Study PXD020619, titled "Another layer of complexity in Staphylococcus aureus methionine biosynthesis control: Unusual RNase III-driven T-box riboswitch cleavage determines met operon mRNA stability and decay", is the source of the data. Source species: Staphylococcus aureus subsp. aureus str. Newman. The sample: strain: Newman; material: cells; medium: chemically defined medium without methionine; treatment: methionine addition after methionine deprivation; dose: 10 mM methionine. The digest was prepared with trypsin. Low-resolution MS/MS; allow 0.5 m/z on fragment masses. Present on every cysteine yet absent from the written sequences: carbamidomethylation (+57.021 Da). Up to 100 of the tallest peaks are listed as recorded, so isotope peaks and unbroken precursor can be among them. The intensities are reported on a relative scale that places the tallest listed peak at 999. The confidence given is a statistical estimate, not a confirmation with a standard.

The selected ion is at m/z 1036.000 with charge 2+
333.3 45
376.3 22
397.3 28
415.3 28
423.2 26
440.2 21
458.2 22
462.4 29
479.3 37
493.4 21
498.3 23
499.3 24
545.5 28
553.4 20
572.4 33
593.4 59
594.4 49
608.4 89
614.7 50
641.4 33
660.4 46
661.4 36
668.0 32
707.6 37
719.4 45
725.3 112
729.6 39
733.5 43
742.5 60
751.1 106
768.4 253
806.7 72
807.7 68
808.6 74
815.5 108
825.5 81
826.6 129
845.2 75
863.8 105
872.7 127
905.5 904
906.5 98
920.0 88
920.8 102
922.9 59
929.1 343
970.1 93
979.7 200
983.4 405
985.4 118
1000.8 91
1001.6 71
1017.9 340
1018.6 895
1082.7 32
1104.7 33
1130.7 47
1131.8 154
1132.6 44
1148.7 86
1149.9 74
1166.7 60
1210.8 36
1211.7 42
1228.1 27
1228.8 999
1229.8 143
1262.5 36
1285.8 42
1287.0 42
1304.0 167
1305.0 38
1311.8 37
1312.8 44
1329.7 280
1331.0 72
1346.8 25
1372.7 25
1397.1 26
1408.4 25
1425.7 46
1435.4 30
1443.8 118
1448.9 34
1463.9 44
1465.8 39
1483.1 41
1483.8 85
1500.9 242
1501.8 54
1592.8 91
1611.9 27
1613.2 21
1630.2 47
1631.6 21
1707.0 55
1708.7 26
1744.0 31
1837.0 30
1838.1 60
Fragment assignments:
* 462.4 = y4-NH3
* 479.3 = y4
* 553.4 = b5-H2O
* 608.4 = y5
* 742.5 = b7
* 751.1 = y13 2+
* 768.4 = y6
* 815.5 = y14 2+ or a8
* 825.5 = b8-H2O
* 826.6 = b8-NH3
* 863.8 = y15-H2O 2+
* 872.7 = y15 2+
* 905.5 = y7
* 906.5 = y7 13C
* 929.1 = y16 2+
* 979.7 = y17 2+
* 1018.6 = y8
* 1131.8 = y9
* 1132.6 = y9 13C
* 1148.7 = b11-H2O
* 1166.7 = b11
* 1210.8 = y10-H2O
* 1211.7 = y10-NH3
* 1228.8 = y10
* 1229.8 = y10 13C
* 1285.8 = b12-H2O
* 1287.0 = b12-H2O 13C
* 1304.0 = b12
* 1305.0 = b12 13C
* 1311.8 = y11-H2O
* 1312.8 = y11-NH3
* 1329.7 = y11
* 1443.8 = y12
* 1463.9 = b13
* 1483.8 = y13-NH3
* 1500.9 = y13
* 1501.8 = y13 13C
* 1592.8 = b14
* 1611.9 = y14-H2O
* 1707.0 = b15
* 1744.0 = y15
* 1838.1 = b16
Candidate: LTLNEGNTPLIHCENMSK, probability 99%
Modified residues: only the fixed ones | Molecular formula: C86H143N25O30S2 | Matched intensity: 67% | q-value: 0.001 | Protein's organism: Staphylococcus aureus | Order taken from the database: N4-E5, S17-K18